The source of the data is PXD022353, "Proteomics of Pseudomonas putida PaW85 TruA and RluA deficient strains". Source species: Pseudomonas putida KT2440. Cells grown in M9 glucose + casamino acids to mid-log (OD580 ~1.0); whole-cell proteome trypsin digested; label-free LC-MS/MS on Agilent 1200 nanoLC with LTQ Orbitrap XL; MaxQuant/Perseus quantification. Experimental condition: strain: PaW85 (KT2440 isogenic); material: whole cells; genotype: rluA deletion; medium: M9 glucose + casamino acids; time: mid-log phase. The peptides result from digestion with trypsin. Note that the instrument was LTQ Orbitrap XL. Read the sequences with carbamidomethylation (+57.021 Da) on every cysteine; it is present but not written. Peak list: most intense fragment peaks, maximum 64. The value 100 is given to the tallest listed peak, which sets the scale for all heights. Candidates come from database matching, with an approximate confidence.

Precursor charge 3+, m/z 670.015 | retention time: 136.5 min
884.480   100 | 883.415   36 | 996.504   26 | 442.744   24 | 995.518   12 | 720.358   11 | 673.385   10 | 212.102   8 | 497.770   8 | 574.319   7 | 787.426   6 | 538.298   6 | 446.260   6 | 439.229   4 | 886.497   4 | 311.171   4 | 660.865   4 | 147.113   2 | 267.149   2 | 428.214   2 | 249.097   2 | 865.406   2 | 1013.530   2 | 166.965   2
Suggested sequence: VKEFTDYIQPNVQVAEK
Confidence: 0.99
Theoretical neutral mass: 2007.0313 Da; Intensity explained: 95%; Backbone bonds with an ion: 9 of 16; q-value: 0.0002; Source protein: Methionine ABC transporter, periplasmic binding protein (metQ, Q88RL7); Protein positions: 50-66; Organism: Pseudomonas putida; Residues whose order the peaks leave open: V1-D6, V14-E16
Assigned peaks: y1 147.113 | PN internal 212.102 | PNV internal 311.171 | QVAE internal 428.214 | QPNV internal 439.229 | y8(2+) 442.744 | y4 446.260 | y9-H2O(2+) 497.770 | PNVQV internal 538.298 | y5 574.319 | y6 673.385 | b6 720.358 | y7 787.426 | b7-H2O 865.406 | b7 883.415 | y8 884.480 | y9-NH3 995.518 | b8 996.504